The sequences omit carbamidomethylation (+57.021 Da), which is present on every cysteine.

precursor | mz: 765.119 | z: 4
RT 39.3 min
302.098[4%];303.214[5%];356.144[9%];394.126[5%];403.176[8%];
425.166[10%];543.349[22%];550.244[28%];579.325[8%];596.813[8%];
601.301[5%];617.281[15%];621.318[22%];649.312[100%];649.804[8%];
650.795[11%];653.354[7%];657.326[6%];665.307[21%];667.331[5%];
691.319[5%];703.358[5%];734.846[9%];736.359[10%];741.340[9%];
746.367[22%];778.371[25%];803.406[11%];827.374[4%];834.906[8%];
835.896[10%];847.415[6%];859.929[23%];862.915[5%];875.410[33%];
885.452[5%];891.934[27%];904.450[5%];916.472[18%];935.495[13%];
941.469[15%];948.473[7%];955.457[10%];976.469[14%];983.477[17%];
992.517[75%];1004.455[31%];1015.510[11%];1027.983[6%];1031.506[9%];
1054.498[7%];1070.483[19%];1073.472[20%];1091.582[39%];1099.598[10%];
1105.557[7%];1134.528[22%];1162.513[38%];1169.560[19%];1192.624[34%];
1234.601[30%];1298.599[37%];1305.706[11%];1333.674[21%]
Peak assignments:
* 827.374 = y(7)
* 955.457 = y(8)
* 1070.483 = y(9)
* 1169.560 = y(10)
* 1298.599 = y(11)
* 649.804 = y(11)(2+)
* 734.846 = y(13)(2+)
* 778.371 = y(14)(2+)
* 834.906 = y(15)(2+)
* 891.934 = y(16)(2+)
* 948.473 = y(17)(2+)
* 403.176 = b(3)
* 550.244 = b(4)
* 649.312 = b(5)
* 746.367 = b(6)
* 875.410 = b(7)
* 1004.455 = b(8)
* 1162.513 = b(10)
* 1105.557 = y(10)-CH4SO
* 1234.601 = y(11)-CH4SO
* 1333.674 = y(12)-CH4SO
* 916.472 = y(17)-CH4SO(2+)
* 1073.472 = b(9)-H2O
* 621.318 = a(5)
* 847.415 = a(7)
* 1134.528 = a(10)
* 356.144 = int. PEE
What it could be:
1) RMDFVPEESALNLSAVEVDKDTM(ox)AM(ox)VK [firm, 99%]
Elemental formula: C129H213N33O46S3 | Monoisotopic mass: 3056.4505 Da | Matched intensity: 55% | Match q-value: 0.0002 | Source protein: 40S ribosomal protein S17 (PPAR00522_LOCUS21847, A0A7S0VP61) | Protein positions: 81-107 | Neutral mass: 3056.447 Da | Order not shown by the fragments: R1-D3, S9-A10, A15-V16, D21-K27

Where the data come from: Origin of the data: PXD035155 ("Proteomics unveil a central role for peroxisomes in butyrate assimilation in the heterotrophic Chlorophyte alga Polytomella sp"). Sample: Polytomella sp. SAG 198.80. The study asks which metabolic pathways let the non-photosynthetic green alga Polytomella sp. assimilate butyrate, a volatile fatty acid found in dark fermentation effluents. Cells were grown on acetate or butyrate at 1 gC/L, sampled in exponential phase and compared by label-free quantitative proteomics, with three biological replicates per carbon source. Experimental condition: strain: SAG 198.80; material: cells; medium: HBP medium with butyrate (1 gC/L); time: exponential growth phase. The enzyme used for digestion was trypsin. Note that the instrument was Q Exactive HF.